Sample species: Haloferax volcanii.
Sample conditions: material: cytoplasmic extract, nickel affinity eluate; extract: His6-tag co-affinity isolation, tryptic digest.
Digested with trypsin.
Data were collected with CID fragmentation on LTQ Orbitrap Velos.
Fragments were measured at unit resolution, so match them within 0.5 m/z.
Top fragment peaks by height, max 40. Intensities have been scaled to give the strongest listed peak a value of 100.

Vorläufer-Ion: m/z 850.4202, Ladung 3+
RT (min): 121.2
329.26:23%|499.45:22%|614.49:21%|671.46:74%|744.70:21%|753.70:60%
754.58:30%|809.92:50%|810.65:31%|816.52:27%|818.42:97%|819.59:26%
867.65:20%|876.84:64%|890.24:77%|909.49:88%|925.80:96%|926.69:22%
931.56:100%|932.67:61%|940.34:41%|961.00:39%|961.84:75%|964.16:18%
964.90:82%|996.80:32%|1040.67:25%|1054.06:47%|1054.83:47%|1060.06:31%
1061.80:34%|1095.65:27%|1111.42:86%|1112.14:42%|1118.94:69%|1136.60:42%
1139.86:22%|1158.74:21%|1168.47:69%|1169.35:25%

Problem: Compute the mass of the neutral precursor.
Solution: Neutral mass = 3 × (m/z − 1.00728) = 2548.239 Da.

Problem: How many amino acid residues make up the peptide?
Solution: 24 amino acid residues.

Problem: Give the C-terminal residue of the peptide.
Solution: Arginine, R.

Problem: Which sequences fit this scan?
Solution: ITVEDAAAADRMFNILM(ox)GDAVGPR (prob. 0.99)

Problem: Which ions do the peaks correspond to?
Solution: y3 (329.26), y5 (499.45), y6 (614.49), y7 (671.46), y8 (818.42), y9 (931.56), y11 (1158.74), y16^2 (890.24), y17^2 (925.80), y18^2 (961.00), y19^2 (996.80), y20^2 (1054.06), y21^2 (1118.94), y22^2 (1168.47), b14^2 (753.70), b15^2 (809.92), b17^2 (940.34), b20^2 (1061.80), b21^2 (1111.42), b22^2 (1139.86), b11-H2O (1095.65), b14-H2O^2 (744.70), y8 iso1 (819.59), y9 iso1 (932.67)

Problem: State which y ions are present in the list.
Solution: y3, y5, y6, y7, y8, y9, y11, y16, y17, y18, y19, y20, y21 and y22.